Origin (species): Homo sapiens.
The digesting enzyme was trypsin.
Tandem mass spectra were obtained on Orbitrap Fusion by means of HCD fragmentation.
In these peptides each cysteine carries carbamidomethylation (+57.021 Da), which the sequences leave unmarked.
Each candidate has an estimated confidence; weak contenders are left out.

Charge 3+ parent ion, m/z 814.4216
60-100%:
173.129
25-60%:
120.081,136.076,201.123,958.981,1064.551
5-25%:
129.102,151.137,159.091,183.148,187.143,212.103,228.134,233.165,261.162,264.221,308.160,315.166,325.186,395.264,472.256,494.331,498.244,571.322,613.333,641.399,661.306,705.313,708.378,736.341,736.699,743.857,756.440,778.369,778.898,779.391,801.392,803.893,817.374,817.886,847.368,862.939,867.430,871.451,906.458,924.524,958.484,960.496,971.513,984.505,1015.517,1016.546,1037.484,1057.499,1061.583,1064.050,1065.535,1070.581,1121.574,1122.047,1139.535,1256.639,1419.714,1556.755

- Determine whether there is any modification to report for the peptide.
  Yes, report a SILAC label on K22.

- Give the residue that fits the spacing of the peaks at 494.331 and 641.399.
  Observed difference: 147.068. Matching residue: phenylalanine (F). Residue mass: 147.068.

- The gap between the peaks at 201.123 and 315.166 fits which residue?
  The peaks are 114.043 apart, matching asparagine (N) with residue mass 114.043.

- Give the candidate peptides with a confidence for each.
  SINPLGGFVHYGEVTNDFVMLK[+4.0251]
Certainty: very strong
Lower-ranked matches: -

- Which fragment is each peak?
  y1 +K[+4.0251] at 151.137; y2 +L at 264.221; y3 +M at 395.264; y4 +V at 494.331; y5 +F at 641.399; y6 +D at 756.440; y8 +TN at 971.513; y9 +V at 1070.581; y11 +GE at 1256.639; y12 +Y at 1419.714; y13 +H at 1556.755; y13 2+ at 778.898; y17 2+ at 958.981; y18 2+ +L at 1015.517; y19 2+ +P at 1064.050; b2 +SI at 201.123; b3 +N at 315.166; a2 at 173.129; internal NP at 212.103; internal IN at 228.134; internal INP at 325.186; internal PLGGF at 472.256; internal PLGGFV at 571.322; imm F at 120.081; imm Y at 136.076; y19 2+ iso1 at 1064.551

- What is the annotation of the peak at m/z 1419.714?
  m/z 1419.714 is y12: the last 12 residues (YGEVTNDFVMLK), charge 1+.